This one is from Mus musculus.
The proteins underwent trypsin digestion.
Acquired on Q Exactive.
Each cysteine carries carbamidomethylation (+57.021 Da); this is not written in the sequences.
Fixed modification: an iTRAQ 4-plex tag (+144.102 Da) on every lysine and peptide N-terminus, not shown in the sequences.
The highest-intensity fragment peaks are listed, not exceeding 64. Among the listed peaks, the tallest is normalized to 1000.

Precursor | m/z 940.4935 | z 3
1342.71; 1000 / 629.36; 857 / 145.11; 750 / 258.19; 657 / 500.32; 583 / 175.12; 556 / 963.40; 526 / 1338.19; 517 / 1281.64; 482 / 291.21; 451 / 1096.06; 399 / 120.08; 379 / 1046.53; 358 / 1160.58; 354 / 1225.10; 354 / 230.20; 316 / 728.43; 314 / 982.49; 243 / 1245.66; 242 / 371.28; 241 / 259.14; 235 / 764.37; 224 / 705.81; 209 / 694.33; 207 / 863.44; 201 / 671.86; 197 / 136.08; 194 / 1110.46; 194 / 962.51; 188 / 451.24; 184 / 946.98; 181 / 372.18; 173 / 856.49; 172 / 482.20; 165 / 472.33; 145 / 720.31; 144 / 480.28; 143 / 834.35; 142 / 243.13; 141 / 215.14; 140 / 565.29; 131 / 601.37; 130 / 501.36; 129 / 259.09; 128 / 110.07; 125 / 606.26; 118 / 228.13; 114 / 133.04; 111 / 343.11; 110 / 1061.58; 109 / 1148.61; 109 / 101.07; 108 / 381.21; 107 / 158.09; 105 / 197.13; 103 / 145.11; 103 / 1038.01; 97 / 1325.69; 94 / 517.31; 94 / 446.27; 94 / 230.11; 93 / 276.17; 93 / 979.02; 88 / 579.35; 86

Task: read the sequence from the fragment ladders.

The precursor ion at m/z 940.4935 carries charge 3+, so its neutral mass is 2818.459 Da.

y fragments, read from the C-terminus, starting with one water and one proton (19.018):
y1 175.12: +156.10 = R
y2 276.17: +101.05 = T
y4 446.27: +170.10 = a gap (could be A + V, or G + L/I, in either order)
y5 517.31: +71.04 = A
y7 764.37: +247.06 = a gap (could be C(+57.02) + S, in either order)
y8 863.44: +99.07 = V
y9 962.51: +99.07 = V
y10 1061.58: +99.07 = V
y11 1148.61: +87.03 = S
y12 1245.66: +97.05 = P
y13 1342.71: +97.05 = P
From: last y ion; to: whole peptide (MH+); difference: 1476.76 = an open gap

b series read N-terminus first; origin at a proton (1.007):
b1 258.19: +257.18 = L/I with the terminal +144.10
b2 371.28: +113.09 = L/I
b3 500.32: +129.04 = E
b4 629.36: +129.04 = E
b5 728.43: +99.07 = V
b6 856.49: +128.06 = Q

b 856.49 plus y 1342.71 differs from the neutral mass plus two protons by 621.27 = an open gap

Partial sequence: LLEEVQ<gap 621.27>PPSVVV<gap 247.06>A<gap 170.10>TR. Mass does not tell L from I, so L stands for either.

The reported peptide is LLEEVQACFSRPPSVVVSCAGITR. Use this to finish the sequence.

AC[Carbamidomethyl]FSR weighs 621.269, for the gap of 621.27.
SC[Carbamidomethyl] weighs 247.063, for the gap of 247.06.
GI weighs 170.106, for the gap of 170.10.
Its calculated mass is 2818.459 Da, and the precursor gives 2818.459.

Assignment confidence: high, 99%
Peak identities: 101.07: imm(Q) | 120.08: imm(F) | 133.04: imm(C(cam)) | 145.11: tag ion | 158.09: y1-NH3 | 175.12: y1 | 197.13: internal IT-H2O | 215.14: internal IT | 228.13: internal VQ | 230.20: a1 | 243.13: internal LE | 258.19: b1 | 259.09: internal EE | 259.14: y2-NH3 | 276.17: y2 | 371.28: b2 | 372.18: internal LEE | 381.21: internal PPSV | 446.27: y4 | 472.33: a3 | 480.28: internal PPSVV | 500.32: b3 | 517.31: y5 | 579.35: internal PPSVVV | 601.37: a4 | 629.36: b4 | 671.86: y13++ | 728.43: b5 | 764.37: y7 | 856.49: b6 | 863.44: y8 | 946.98: y17++ | 962.51: y9 | 979.02: b16++ | 982.49: y18++ | 1038.01: y19-NH3++ | 1046.53: y19++ | 1061.58: y10 | 1096.06: y20++ | 1148.61: y11 | 1160.58: y21++ | 1225.10: y22++ | 1245.66: y12 | 1281.64: y23++ | 1325.69: y13-NH3 | 1342.71: y13